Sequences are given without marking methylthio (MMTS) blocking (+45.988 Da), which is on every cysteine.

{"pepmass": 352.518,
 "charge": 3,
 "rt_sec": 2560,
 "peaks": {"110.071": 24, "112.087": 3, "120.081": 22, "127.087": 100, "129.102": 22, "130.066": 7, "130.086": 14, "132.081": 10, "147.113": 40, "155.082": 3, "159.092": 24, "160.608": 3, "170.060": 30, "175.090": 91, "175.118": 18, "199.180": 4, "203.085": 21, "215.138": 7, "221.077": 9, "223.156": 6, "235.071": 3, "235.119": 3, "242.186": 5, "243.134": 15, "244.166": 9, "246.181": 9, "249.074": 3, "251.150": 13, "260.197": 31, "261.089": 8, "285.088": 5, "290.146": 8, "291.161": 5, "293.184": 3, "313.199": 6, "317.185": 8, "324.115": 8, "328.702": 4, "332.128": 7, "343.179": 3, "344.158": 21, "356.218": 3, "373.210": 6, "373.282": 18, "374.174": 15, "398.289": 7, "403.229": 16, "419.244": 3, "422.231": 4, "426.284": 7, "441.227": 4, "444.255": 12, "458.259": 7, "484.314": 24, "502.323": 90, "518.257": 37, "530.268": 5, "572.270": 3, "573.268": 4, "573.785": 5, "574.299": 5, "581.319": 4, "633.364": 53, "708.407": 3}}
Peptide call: VCVLHPDVK - probable
Modifications: only the fixed ones
Elemental formula: C46H78N12O12S2
Theoretical neutral mass: 1054.5304 Da
Explained intensity: 14%
Cleavages seen: 5 of 8
Measured neutral mass: 1054.532 Da
Peak assignments: immonium H 110.071; y1-18 129.102; y1-17 130.086; y1 147.113; a2 221.077; y2 246.181; b2 249.074; y4-17 441.227; y4 458.259; y6 708.407

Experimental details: Species sampled: Rattus norvegicus. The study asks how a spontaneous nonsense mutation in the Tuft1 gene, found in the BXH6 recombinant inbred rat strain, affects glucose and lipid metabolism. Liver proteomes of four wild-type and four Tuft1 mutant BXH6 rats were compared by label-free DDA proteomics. Experimental condition: strain: BXH6 recombinant inbred; material: liver; genotype: Tuft1 nonsense mutant. Proteolysis: trypsin. Acquisition: HCD on Orbitrap Exploris 480.